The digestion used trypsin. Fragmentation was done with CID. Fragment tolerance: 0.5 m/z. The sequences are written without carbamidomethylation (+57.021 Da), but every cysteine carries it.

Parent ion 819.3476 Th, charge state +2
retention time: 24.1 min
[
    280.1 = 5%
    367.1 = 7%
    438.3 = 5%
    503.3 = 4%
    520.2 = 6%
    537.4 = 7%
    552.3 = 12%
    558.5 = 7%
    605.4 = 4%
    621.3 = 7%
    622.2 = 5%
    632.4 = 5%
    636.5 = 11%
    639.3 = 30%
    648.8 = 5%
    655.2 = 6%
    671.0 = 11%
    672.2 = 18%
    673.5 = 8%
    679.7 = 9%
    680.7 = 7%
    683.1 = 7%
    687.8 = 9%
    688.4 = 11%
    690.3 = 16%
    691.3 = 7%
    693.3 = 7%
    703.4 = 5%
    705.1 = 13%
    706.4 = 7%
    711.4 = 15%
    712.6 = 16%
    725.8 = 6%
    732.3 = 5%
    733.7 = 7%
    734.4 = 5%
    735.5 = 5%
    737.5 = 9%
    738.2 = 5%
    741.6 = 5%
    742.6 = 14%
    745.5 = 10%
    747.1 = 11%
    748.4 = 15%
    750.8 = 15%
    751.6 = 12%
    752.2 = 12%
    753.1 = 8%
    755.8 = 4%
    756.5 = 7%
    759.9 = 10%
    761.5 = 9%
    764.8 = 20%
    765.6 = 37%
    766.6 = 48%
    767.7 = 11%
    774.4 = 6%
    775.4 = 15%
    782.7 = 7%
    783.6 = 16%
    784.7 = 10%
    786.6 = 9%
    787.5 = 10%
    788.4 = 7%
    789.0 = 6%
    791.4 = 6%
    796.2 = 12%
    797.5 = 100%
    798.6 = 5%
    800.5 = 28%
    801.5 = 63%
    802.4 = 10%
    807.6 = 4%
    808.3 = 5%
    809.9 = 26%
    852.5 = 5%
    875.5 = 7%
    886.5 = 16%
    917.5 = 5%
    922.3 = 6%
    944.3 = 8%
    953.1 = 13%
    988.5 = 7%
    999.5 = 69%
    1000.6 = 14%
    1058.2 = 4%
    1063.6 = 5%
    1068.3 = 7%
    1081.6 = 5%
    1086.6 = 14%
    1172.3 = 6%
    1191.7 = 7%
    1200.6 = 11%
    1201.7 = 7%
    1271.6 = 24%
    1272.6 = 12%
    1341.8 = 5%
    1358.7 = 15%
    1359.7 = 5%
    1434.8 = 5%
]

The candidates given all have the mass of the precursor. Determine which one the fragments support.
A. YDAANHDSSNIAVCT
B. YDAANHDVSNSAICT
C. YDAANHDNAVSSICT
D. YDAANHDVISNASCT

The peptide is YDAANHDVISNASCT (D).

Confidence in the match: 99%
Peak assignments: 999.5 [b9] | 639.3 [y6] | 1271.6 [b12] | 672.2 [b6] | 886.5 [b8] | 1358.7 [b13] | 1086.6 [b10] | 1000.6 [b9 iso1] | 552.3 [y5] | 1272.6 [b12 iso1] | 752.2 [y7] | 1200.6 [b11] | 787.5 [b7] | 759.9 [b14^2+] | 753.1 [y7 iso1] | 367.1 [y3] | 1201.7 [b11 iso1] | 788.4 [b7 iso1] | 621.3 [y6-H2O] | 280.1 [y2] | 734.4 [y7-H2O] | 438.3 [y4]